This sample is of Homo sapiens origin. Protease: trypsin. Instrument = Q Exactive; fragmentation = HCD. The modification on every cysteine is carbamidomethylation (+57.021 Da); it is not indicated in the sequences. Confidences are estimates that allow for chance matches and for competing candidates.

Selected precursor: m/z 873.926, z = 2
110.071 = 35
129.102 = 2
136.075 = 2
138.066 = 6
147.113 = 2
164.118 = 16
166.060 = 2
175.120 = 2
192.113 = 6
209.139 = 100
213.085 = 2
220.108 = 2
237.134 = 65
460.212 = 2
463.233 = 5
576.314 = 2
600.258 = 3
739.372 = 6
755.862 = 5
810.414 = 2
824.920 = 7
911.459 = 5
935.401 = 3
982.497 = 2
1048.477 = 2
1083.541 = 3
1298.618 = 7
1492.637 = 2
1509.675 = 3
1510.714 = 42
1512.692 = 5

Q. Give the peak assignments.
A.
147.113 y(1)
463.233 y(4)
576.314 y(5)
739.372 y(6)
810.414 y(7)
911.459 y(8)
982.497 y(9)
1083.541 y(10)
1298.618 y(13)
1510.714 y(15)
755.862 y(15) 2+
237.134 b(2)
129.102 y(1)-H2O
460.212 b(10)-H2O 2+
209.139 a(2)
213.085 int(PD)
110.071 H immonium
136.075 Y immonium

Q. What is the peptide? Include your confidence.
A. HVPDSGATATAYLCGVK
Estimated confidence: confident